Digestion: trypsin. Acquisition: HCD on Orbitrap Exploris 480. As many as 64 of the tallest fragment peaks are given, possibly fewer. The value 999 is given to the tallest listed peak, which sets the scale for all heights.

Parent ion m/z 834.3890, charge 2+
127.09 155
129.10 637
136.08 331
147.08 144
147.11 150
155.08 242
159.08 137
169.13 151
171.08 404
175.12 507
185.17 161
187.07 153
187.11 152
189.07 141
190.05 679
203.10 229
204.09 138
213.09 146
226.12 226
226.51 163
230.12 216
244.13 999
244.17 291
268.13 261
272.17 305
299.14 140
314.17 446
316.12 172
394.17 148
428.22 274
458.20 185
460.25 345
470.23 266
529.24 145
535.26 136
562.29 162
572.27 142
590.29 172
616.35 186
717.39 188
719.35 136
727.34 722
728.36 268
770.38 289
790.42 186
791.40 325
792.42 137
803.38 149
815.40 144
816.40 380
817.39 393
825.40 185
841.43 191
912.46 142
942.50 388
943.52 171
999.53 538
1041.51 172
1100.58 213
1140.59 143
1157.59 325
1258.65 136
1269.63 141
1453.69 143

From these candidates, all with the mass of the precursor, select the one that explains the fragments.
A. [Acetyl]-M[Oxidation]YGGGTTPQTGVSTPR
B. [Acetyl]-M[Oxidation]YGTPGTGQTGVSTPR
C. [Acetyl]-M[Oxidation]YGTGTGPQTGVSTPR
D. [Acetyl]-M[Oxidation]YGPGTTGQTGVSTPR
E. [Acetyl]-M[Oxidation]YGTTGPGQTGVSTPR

C, that is, [Acetyl]-M[Oxidation]YGTGTGPQTGVSTPR.

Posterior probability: 99%
Assignments: Y immonium at 136.08; y1 at 175.12; b1 at 190.05; internal GVS-18 at 226.12; internal GVS at 244.13; y2 at 272.17; y4 at 460.25; y6 at 616.35; y7 at 717.39; precursor-18(2+) at 825.40; y9 at 942.50; y10 at 999.53; y11 at 1100.58; y12-17 at 1140.59; y12 at 1157.59; y13 at 1258.65